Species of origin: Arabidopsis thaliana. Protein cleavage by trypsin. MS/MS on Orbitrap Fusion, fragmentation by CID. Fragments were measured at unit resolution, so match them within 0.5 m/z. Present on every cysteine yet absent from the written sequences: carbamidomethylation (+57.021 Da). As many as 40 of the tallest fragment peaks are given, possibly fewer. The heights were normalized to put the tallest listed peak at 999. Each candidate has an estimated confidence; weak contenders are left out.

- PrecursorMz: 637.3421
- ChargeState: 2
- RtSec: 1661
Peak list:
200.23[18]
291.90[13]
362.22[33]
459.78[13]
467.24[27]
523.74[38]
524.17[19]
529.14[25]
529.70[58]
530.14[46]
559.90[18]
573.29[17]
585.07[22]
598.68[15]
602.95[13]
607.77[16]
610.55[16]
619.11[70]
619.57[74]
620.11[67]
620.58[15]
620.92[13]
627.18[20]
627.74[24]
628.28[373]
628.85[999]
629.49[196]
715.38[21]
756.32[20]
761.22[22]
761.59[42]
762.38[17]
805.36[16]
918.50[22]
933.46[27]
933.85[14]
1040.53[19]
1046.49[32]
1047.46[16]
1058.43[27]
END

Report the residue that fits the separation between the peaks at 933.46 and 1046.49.
The spacing comes out at 113.03. That corresponds to leucine or isoleucine (L/I), residue mass 113.08.

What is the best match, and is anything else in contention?
1. QVIGDNGLDSKK (prob. 0.99)

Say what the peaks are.
y3 362.22, y9(2+) 467.24, y10(2+) 523.74, precursor-H2O(2+) 628.28, y7 761.59, y9 933.46, y10 1046.49, y10+i 1047.46